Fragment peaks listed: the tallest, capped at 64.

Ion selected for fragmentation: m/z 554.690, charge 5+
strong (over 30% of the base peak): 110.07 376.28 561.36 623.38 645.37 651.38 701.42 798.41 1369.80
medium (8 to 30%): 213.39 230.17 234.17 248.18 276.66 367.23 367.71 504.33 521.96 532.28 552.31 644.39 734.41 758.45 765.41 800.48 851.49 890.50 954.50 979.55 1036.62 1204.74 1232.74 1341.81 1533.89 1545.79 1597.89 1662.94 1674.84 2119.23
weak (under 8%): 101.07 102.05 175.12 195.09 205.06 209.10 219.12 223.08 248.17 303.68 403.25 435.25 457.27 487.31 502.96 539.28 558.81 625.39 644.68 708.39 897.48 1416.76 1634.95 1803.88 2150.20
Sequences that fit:
1) HK[+229.1629]ENLQHTQAEEEAHLLTQQR (confidence 0.99)
Calculated monoisotopic mass: 2768.4157 Da; Share of listed intensity explained: 26%; Bond coverage: 12 of 20; Source protein: Serine/threonine-protein kinase TAO3 (TAOK3, Q9H2K8); Residues: 585-605; Neutral mass: 2768.414 Da; Stretches of unproven order: H1-K2, E3-L5, T8-A10, A14-H15, T18-Q20
Identified fragments:
175.12,y(1)
532.28,y(4)
645.37,y(5)
758.45,y(6)
248.17,b(2)++
851.49,b(5)
979.55,b(6)
558.81,b(7)++
1416.76,b(10)
1545.79,b(11)
1674.84,b(12)
1803.88,b(13)
303.68,b(3)-H2O++
101.07,imm Q
102.05,imm E
110.07,imm H
230.17,cleaved tag

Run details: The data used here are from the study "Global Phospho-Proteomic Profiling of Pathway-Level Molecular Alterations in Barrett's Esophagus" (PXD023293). The sample was taken from Homo sapiens. Sample details: material: esophageal biopsy; multiplexed: Barrett's esophagus, paired adjacent normal and non-Barrett's control biopsies. The digest was prepared with trypsin. Acquisition was done on Q Exactive HF-X. Charge deconvolution was applied to those fragments whose charge was readable.